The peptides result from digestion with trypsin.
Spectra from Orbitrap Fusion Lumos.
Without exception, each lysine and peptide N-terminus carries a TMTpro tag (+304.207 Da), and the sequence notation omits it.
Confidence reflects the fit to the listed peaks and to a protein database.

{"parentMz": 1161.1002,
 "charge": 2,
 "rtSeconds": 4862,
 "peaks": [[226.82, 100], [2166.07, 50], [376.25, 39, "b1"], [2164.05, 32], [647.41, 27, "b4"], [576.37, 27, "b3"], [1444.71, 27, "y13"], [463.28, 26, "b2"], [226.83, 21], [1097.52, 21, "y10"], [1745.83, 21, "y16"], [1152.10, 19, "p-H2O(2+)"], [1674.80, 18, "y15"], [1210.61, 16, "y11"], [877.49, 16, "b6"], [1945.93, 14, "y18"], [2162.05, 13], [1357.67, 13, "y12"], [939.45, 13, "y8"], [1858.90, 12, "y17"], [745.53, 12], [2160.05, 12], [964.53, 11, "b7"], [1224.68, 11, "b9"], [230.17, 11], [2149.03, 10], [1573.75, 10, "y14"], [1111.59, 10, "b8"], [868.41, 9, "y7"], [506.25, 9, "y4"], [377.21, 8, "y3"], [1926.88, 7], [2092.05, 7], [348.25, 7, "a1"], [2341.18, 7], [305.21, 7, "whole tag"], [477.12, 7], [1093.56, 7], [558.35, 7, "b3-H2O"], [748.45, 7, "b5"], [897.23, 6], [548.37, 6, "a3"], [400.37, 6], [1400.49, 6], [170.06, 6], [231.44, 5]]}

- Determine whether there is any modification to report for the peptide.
  Negative.

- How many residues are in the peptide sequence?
  19 residues in total.

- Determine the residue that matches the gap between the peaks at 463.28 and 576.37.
  For a gap of 113.09, the match is leucine or isoleucine (L/I), with residue mass 113.08.

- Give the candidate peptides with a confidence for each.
    ASLATESFISAASFQETTR (0.99)

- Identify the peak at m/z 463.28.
  The peak at m/z 463.28 belongs to b2, i.e. the first 2 residues (AS), charge 1+.

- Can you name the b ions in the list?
  b1, b2, b3, b4, b5, b6, b7, b8 and b9.